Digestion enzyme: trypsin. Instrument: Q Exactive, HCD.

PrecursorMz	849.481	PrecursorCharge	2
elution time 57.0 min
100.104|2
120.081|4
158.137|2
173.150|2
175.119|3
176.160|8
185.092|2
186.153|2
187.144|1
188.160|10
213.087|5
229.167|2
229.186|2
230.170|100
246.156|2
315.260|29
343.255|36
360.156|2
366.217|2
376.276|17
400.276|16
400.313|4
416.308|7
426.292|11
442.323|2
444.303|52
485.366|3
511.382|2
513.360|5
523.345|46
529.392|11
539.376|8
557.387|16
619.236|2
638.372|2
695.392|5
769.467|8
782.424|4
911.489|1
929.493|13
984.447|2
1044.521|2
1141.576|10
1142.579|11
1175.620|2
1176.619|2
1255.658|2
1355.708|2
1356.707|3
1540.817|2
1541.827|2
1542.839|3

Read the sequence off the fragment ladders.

The 2+ precursor ion, m/z 849.481, has neutral mass 1696.947 Da.

Reading from the C-terminal end, the y series starts at water plus a proton (19.018):
y1 376.276: +357.258 = K(+229.16)
y2 523.345: +147.069 = F
y3 638.372: +115.027 = D
y4 695.392: +57.020 = G
y5 782.424: +87.032 = S
y6 929.493: +147.069 = F
y7 1044.521: +115.028 = D
y8 1141.576: +97.055 = P
y10 1355.708: +214.132 = a gap that fits L/I + T (order open)
The gap from the last y ion to the whole peptide (MH+) is 342.25, which corresponds to L/I with the terminal +229.16

b ladder, read from the N-terminal end, beginning with a proton (1.007):
b1 343.255: +342.248 = L/I with the terminal +229.16
b2 444.303: +101.048 = T
b3 557.387: +113.084 = L/I
b5 769.467: +212.080 = a gap that fits D + P (order open)
b? 1175.620: +406.153 = a gap, left open
Spacing between the final b ion and MH+ minus water: 504.32 = a gap that fits F + K(+229.16) (order open)

The peptide matched here is [TMT6plex]-ITLPDFSGDFK[TMT6plex]; its mass is calculated as 1696.944 Da. The mass differences alone cannot distinguish L from I.

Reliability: near certain, 99%
Peaks accounted for: 230.170 cleaved tag; 444.303 b2; 523.345 y2; 343.255 b1; 315.260 a1; 376.276 y1; 557.387 b3; 929.493 y6; 529.392 a3; 1142.579 y8 13C; 426.292 b2-H2O; 1141.576 y8; 539.376 b3-H2O; 769.467 b5; 416.308 a2; 695.392 y4; 213.087 int PD; 782.424 y5; 120.081 imm(F); 619.236 int PDFSGD; 1176.619 b9 13C; 638.372 y3; 1044.521 y7; 185.092 int PD-CO; 1175.620 b9; 360.156 int PDF; 1355.708 y10; 911.489 y6-H2O